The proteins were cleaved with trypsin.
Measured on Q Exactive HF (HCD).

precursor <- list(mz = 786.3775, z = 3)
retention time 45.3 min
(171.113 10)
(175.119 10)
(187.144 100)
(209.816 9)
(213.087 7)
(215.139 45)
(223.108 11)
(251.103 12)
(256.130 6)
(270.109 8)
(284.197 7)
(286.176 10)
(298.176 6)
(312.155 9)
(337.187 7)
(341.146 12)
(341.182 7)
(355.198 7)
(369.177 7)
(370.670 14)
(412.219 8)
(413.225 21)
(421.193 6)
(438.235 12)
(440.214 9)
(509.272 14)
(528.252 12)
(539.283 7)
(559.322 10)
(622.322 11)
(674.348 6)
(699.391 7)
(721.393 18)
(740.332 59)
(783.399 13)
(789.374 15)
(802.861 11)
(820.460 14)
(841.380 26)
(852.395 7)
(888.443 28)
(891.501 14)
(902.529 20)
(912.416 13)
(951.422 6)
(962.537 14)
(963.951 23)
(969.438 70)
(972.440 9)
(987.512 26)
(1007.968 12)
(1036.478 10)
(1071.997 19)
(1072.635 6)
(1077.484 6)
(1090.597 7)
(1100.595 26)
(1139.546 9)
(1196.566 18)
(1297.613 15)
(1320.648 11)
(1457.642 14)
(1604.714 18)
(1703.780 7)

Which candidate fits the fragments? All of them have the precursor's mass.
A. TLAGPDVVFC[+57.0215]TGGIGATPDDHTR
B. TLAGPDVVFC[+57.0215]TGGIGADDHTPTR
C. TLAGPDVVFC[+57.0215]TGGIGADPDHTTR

A (TLAGPDVVFC[+57.0215]TGGIGATPDDHTR). Ion types: b and y; matched: 22 for A, 18 for B and 18 for C.

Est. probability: 99%
Interpreted peaks: [(171.11, "internal GI"), (175.12, "y1"), (187.14, "a2"), (213.09, "internal PD"), (215.14, "b2"), (270.11, "internal GPD"), (286.18, "b3"), (312.16, "internal PDV"), (341.15, "internal AGPD"), (369.18, "internal GPDV"), (370.67, "y6++"), (413.23, "y3"), (421.19, "y7++"), (528.25, "y4"), (740.33, "y6"), (802.86, "y15++"), (841.38, "y7"), (852.40, "y16++"), (912.42, "y8"), (951.42, "y9-H2O"), (969.44, "y9"), (1007.97, "y19++"), (1036.48, "y20++"), (1072.00, "y21++"), (1139.55, "y11"), (1196.57, "y12"), (1297.61, "y13"), (1457.64, "y14"), (1604.71, "y15"), (1703.78, "y16")]